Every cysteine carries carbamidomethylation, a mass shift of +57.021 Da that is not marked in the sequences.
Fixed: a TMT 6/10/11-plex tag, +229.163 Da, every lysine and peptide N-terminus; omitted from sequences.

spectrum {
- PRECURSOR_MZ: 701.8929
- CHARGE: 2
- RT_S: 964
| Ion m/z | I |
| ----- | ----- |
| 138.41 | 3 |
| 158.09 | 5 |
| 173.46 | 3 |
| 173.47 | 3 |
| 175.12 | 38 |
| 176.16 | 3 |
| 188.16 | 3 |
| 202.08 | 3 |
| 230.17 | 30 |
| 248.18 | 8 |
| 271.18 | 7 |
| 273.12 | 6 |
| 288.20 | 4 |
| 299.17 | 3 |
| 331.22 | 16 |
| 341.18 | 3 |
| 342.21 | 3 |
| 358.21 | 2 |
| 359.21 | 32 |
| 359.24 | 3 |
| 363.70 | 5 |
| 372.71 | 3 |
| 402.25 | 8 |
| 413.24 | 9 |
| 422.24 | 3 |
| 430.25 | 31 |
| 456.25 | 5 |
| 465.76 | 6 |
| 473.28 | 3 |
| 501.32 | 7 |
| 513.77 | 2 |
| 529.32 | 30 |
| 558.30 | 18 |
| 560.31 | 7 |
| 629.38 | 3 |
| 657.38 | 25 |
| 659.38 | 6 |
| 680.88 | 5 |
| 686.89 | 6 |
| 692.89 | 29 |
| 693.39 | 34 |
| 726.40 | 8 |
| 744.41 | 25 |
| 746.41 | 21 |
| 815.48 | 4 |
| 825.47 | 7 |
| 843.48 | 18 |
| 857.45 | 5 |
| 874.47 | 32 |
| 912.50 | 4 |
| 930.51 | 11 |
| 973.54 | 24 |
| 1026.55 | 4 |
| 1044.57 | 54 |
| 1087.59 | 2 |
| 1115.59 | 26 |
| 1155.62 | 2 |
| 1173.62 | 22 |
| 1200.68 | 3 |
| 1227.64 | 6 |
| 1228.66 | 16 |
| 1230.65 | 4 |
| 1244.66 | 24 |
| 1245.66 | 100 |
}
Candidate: EAVQSVSNAIR (confidence 99%)
PTMs: only the fixed ones | Elemental formula: C56[13C]4H104N17[15N]O20 | Calculated mass: 1401.7779 Da | Explained intensity: 71% | Cleavages seen: 10 of 10 | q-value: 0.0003 | From protein: Putative heat shock protein (CTHT_0022720, G0S4G4) | Residues: 605-615 | Taxon: Chaetomium thermophilum
Assigned peaks:
mz,ion
175.12,y1 +R
288.20,y2 +I
359.24,y3 +A
473.28,y4 +N
560.31,y5 +S
659.38,y6 +V
746.41,y7 +S
874.47,y8 +Q
973.54,y9 +V
1044.57,y10 +A
359.21,b1 +E
430.25,b2 +A
529.32,b3 +V
657.38,b4 +Q
744.41,b5 +S
843.48,b6 +V
930.51,b7 +S
1115.59,b9 +NA
1228.66,b10 +I
158.09,y1-NH3
271.18,y2-NH3
342.21,y3-NH3
456.25,y4-NH3
857.45,y8-NH3
726.40,b5-H2O
825.47,b6-H2O
912.50,b7-H2O
331.22,a1
402.25,a2
501.32,a3
629.38,a4
815.48,a6
1087.59,a9
1200.68,a10
692.89,parent-H2O 2+
693.39,parent-NH3 2+
202.08,int(SN)
273.12,int(SNA)
299.17,int(AVQ)
230.17,cleaved tag

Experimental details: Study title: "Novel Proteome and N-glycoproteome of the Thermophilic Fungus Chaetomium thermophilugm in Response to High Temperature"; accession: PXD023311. The origin of the sample is Thermochaetoides thermophila. Sample details: strain: CGMCC 3.17990; material: mycelium; medium: CCM medium; time: 3 days growth; temperature: 30, 50 and 55 °C mixed in one TMT set; fraction: 7. Enzyme: trypsin. Instrument: Q Exactive Plus; fragmentation: HCD.